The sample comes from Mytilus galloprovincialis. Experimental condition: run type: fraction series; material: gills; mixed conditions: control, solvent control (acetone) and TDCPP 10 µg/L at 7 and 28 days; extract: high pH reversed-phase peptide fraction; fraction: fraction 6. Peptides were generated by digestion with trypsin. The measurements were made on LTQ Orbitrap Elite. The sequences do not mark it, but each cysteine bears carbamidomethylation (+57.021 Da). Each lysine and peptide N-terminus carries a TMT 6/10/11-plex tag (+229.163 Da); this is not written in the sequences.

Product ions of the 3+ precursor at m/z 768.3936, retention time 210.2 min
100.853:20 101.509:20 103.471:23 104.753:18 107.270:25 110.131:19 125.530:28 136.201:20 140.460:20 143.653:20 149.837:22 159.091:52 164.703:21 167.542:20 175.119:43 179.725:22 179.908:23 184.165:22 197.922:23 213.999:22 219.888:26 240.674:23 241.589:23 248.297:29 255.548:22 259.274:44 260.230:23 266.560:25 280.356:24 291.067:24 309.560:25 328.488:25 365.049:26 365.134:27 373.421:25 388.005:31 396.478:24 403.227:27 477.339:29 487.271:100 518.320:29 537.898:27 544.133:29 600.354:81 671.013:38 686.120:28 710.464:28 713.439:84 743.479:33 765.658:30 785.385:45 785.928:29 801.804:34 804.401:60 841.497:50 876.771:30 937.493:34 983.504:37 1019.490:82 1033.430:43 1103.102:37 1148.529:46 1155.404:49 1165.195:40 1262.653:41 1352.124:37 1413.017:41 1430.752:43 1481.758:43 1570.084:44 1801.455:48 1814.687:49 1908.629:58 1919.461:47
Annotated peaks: Imm-W (159.091) | y1 (175.119) | b2 (487.271) | b3 (600.354) | b4 (713.439) | y6 (804.401) | b5 (841.497) | y8 (1019.490) | y9 (1148.529) | b10-H2O (1481.758)
Ranked matches:
  QEIIQQWENTLEQMQR (confidence 0.99)
Elemental formula: C96[13C]4H160N27[15N]O32S; Calculated monoisotopic mass: 2302.1579 Da; Precursor error: +0.5 ppm; Backbone bonds with an ion: 8 of 15; Species: Mytilus galloprovincialis